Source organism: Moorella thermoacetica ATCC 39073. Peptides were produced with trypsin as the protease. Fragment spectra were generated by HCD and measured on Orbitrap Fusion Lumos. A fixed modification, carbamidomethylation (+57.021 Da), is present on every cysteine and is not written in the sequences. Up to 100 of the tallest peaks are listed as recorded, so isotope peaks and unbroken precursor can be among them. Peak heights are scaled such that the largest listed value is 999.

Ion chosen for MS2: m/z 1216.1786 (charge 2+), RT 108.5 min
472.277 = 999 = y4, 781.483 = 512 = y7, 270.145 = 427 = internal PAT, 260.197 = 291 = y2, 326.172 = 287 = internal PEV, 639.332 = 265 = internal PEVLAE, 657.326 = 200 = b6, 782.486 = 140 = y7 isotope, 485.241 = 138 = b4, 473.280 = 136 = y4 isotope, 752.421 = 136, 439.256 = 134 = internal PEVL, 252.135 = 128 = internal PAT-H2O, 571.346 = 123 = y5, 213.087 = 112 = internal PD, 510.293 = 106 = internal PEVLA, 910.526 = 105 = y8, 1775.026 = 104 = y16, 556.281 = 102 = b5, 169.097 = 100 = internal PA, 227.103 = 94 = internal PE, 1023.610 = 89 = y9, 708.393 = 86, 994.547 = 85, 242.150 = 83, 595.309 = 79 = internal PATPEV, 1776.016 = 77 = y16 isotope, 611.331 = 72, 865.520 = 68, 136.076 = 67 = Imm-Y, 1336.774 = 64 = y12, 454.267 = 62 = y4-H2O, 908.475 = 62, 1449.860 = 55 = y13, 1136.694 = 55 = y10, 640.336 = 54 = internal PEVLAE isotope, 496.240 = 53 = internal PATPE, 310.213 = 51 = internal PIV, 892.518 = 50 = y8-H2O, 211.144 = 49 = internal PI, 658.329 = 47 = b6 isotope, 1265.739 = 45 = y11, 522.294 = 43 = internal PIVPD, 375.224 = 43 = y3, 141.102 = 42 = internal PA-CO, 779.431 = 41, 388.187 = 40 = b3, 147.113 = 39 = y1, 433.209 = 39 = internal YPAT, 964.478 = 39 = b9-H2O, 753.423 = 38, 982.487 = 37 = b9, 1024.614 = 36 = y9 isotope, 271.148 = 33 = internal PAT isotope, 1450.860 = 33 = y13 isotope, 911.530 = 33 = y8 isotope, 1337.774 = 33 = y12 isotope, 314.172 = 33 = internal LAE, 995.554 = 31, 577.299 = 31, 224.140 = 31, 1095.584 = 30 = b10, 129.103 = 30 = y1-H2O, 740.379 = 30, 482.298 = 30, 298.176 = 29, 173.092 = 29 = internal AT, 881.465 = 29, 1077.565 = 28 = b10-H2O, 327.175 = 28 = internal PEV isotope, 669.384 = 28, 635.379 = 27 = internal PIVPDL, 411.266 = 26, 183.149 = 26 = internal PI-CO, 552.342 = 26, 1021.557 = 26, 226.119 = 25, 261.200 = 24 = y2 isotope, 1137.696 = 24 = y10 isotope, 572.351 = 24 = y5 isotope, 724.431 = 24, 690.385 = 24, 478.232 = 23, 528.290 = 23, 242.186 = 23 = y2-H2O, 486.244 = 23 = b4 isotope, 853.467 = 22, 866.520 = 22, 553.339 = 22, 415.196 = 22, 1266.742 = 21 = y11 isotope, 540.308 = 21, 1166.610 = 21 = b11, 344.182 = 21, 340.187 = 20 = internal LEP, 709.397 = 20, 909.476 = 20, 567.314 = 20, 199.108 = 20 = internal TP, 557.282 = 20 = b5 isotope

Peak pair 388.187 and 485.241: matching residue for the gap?
Between the peaks lies a gap of 97.054, matching proline (P), for which the residue mass is 97.053.

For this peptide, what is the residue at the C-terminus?
Lysine (K)

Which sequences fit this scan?
(pyro)-QIYPATPEVLAEILEPIVPDLK
Assignment confidence: 99%
Runners-up: none

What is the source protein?
Iron-containing alcohol dehydrogenase (Moth_1911, Q2RH78), residues 305 to 326.